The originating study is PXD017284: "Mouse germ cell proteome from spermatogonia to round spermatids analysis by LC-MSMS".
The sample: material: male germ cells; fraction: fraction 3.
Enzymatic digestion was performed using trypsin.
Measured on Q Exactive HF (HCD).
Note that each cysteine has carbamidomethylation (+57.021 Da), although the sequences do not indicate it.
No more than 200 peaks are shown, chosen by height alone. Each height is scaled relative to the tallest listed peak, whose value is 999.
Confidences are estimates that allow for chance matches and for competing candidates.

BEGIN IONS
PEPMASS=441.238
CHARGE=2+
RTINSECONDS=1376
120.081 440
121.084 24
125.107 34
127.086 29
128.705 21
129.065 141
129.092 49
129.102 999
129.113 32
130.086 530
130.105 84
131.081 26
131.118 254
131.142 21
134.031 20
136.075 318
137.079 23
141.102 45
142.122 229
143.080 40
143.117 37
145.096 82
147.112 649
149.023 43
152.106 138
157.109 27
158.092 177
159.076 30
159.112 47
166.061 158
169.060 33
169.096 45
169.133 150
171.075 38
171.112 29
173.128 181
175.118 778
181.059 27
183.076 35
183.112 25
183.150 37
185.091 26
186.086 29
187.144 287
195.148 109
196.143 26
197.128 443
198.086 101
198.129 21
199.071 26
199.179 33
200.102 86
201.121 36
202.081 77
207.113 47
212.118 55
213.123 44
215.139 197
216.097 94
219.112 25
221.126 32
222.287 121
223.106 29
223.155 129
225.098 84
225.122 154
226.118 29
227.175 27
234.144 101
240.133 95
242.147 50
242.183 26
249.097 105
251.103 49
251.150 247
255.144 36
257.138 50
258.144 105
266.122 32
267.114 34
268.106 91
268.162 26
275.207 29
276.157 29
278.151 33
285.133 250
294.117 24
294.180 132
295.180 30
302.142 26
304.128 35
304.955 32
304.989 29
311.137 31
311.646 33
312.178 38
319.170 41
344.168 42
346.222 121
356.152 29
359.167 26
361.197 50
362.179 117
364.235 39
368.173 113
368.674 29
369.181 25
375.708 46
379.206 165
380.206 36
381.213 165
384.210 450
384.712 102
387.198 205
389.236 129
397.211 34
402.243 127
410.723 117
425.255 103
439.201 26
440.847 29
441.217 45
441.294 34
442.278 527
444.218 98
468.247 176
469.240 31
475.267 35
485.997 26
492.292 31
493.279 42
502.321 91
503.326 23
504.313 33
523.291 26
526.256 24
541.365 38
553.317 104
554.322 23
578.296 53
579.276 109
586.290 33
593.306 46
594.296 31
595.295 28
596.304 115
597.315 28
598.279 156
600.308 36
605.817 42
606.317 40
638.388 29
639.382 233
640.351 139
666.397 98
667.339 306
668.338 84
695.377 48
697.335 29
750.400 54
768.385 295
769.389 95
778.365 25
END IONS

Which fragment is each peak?
147.112  y1 +K
294.180  y2 +F
381.213  y3 +S
468.247  y4 +S
596.304  y5 +Q
667.339  y6 +A
768.385  y7 +T
215.139  b2 +LT
129.102  y1-H2O
130.086  y1-NH3
578.296  y5-H2O
579.276  y5-NH3
197.128  b2-H2O
268.162  b3-H2O
397.211  b4-NH3
187.144  a2
120.081  immonium F
121.084  immonium F iso1
130.105  y1-H2O iso1
198.129  b2-H2O iso1
668.338  y6 iso1
769.389  y7 iso1

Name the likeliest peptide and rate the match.
1. LTAQSSFK: 0.99

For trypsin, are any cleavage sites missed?
Count: 0.

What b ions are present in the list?
b2.

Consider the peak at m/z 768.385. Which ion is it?
The ion at m/z 768.385 is y7, corresponding to the last 7 residues (TAQSSFK), charge 1+.

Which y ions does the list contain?
y1, y2, y3, y4, y5, y6 and y7.